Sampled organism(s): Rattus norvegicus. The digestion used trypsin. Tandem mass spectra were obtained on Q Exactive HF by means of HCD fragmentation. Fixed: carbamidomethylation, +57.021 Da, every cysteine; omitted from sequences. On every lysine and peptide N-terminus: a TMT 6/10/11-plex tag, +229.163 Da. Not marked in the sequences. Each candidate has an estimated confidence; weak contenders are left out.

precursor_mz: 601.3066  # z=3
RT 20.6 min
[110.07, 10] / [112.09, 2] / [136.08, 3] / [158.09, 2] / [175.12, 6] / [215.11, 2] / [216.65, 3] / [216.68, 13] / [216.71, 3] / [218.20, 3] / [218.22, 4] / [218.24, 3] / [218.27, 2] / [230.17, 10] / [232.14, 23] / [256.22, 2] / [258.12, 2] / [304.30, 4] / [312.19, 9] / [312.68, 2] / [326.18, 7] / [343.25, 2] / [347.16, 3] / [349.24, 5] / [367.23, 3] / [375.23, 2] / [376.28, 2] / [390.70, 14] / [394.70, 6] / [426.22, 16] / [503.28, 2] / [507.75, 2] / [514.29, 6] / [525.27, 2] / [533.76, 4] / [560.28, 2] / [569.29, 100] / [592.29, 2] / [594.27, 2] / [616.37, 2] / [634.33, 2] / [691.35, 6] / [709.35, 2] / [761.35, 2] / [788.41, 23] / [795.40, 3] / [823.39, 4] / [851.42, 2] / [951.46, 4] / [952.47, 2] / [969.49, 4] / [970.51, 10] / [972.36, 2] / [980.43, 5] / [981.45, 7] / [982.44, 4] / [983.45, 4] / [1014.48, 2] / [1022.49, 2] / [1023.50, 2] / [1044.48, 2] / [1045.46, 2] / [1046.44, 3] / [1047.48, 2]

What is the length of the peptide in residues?
It contains 13 residues.

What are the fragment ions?
788.41 y(7), 426.22 b(5)^2+, 390.70 b(4)^2+, 110.07 H immonium, 230.17 cleaved tag, 326.18 b(3)^2+, 175.12 y(1), 514.29 b(2), 394.70 y(7)^2+, 691.35 y(6), 951.46 y(8), 367.23 b(1), 136.08 Y immonium, 158.09 y(1)-17, 851.42 b(5), 709.35 y(12)-18^2+, 1014.48 b(6), 507.75 b(6)^2+, 1023.50 y(9) isotope, 375.23 y(3), 1022.49 y(9), 112.09 R-17 immonium, 634.33 y(5)

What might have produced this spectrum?
1. HFHEAYPGCVVTR (99%)